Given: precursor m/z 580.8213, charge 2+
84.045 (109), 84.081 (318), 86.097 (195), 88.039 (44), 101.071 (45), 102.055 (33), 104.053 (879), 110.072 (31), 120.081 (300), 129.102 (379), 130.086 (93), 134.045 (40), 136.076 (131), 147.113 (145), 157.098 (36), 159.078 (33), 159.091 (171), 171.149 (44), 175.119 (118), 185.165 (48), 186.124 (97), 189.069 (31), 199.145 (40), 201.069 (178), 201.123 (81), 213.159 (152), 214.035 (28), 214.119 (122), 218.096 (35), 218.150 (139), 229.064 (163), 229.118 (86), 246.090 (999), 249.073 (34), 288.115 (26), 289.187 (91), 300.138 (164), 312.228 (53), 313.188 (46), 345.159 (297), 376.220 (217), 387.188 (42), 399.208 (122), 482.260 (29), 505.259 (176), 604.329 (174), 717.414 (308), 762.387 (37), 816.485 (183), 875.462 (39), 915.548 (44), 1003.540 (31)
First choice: MNVVIVESAAK
P(correct): 99%
Theoretical neutral mass: 1159.6271 Da | Error: +0.8 ppm | Cleavages seen: 9 of 10 | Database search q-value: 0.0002 | Neutral mass: 1159.628 Da | Residues the ladder does not order: M1-N2
Fragment annotation: 246.090 = b_2 | 104.053 = M immonium | 129.102 = y_1-H2O | 84.081 = K-NH3 immonium | 717.414 = y_7 | 345.159 = b_3 | 376.220 = y_4 | 86.097 = L/I immonium | 816.485 = y_8 | 505.259 = y_5 | 604.329 = y_6 | 229.064 = b_2-NH3 | 213.159 = internal VI | 147.113 = y_1 | 218.150 = y_2 | 214.119 = internal NV | 84.045 = E-H2O immonium | 186.124 = internal NV-CO | 130.086 = y_1-NH3 | 289.187 = y_3 | 229.118 = internal VE | 201.123 = y_2-NH3 | 312.228 = internal VVI | 185.165 = internal VI-CO | 313.188 = internal NVV | 915.548 = y_9 | 171.149 = internal VV-CO | 387.188 = internal VESA | 199.145 = internal VV | 218.096 = a_2 | 102.055 = E immonium | 159.078 = internal SA

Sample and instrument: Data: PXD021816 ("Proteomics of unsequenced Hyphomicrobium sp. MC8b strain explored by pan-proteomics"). Sample: Hyphomicrobium sp. MC8b. Protease for the digest: trypsin. Tandem mass spectra were obtained on Q Exactive HF.